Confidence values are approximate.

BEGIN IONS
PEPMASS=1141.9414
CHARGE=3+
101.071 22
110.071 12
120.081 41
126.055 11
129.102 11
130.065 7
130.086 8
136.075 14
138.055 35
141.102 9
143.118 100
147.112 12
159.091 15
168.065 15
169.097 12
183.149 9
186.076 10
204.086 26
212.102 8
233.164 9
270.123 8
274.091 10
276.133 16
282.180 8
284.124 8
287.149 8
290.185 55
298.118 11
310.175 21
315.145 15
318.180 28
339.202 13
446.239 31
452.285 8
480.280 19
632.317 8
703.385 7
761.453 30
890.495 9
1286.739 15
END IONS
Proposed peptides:
1. [Carbamidomethyl]-IFQWQNVDLPGGLHQLSFPLSVEPALGIYK (40%)
2. another sequence or form (60%)
Precursor neutral mass: 3422.802 Da
Assignments: 147.112 is y1 +K, 310.175 is y2 +Y, 480.280 is y4 +GI, 761.453 is y7 +PAL, 890.495 is y8 +E, 1286.739 is y12, 318.180 is b2 +[Carbamidomethyl]-IF, 446.239 is b3 +Q, 632.317 is b4 +W, 129.102 is y1-H2O, 130.086 is y1-NH3, 143.118 is a1, 290.185 is a2, 141.102 is PA-CO internal, 169.097 is PA internal, 212.102 is PGG internal, 276.133 is FQ internal, 282.180 is PAL internal, 287.149 is QW-CO internal, 315.145 is QW internal, 339.202 is PALG internal, 452.285 is PALGI internal, 101.071 is imm(Q), 110.071 is imm(H), 120.081 is imm(F), 136.075 is imm(Y), 159.091 is imm(W)

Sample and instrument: The sample was sourced from Rattus norvegicus. Sample details: method: nanoLC-MS/MS, data-dependent acquisition, label-free. Proteolytic enzyme: trypsin.